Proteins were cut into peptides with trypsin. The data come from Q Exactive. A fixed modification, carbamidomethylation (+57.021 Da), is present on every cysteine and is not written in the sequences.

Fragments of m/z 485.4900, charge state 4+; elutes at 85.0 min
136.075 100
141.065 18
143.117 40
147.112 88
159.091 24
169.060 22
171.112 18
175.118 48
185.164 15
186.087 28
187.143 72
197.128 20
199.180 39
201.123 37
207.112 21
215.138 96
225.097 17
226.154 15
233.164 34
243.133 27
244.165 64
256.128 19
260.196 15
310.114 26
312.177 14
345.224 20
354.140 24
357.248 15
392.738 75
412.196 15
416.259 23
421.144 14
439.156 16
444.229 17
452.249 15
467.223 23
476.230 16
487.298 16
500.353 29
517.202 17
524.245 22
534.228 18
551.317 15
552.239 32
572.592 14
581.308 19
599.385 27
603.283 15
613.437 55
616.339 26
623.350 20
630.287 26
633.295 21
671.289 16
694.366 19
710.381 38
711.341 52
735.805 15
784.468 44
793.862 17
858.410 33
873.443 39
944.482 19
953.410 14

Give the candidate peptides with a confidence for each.
IEGDHIVCAAYSHELPK
Probability: 99%

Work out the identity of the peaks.
136.075 = imm. Y; 215.138 = a2; 147.112 = y1; 244.165 = y2; 873.443 = y7; 710.381 = y6; 552.239 = b5; 243.133 = b2; 310.114 = int. GDH; 354.140 = int. SHE; 467.223 = int. SHEL; 524.245 = a5; 623.350 = y5; 944.482 = y8; 534.228 = b5-H2O; 517.202 = int. YSHE; 444.229 = int. IVCA; 439.156 = int. EGDH; 226.154 = y2-H2O; 357.248 = y3; 312.177 = y5++